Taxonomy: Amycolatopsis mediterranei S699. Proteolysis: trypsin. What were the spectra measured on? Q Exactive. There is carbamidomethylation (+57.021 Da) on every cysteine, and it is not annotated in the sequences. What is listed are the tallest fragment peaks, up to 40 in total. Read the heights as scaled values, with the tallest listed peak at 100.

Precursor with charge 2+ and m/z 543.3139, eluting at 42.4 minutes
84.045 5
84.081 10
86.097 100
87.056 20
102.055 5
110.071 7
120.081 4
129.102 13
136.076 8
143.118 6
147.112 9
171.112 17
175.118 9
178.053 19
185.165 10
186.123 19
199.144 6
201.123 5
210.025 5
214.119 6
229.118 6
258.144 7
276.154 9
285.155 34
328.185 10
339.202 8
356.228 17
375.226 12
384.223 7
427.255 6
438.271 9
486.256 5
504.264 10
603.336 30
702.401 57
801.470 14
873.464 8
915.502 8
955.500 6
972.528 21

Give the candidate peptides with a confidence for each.
LGNVVVEVEK
ID confidence: near certain

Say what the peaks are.
84.045 = immonium E-H2O | 84.081 = immonium K-NH3 | 86.097 = immonium L/I | 87.056 = immonium N | 102.055 = immonium E | 129.102 = y1-H2O | 143.118 = a2 | 147.112 = y1 | 171.112 = b2 | 186.123 = internal-NV-CO | 199.144 = internal-VV | 201.123 = internal-VE-CO | 214.119 = internal-NV | 229.118 = internal-VE | 258.144 = y2-H2O | 276.154 = y2 | 285.155 = b3 | 328.185 = internal-VVE | 356.228 = a4 | 375.226 = y3 | 384.223 = b4 | 427.255 = internal-VVVE | 486.256 = y4-H2O | 504.264 = y4 | 603.336 = y5 | 702.401 = y6 | 801.470 = y7 | 955.500 = y9-NH3 | 972.528 = y9

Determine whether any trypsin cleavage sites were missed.
There are none.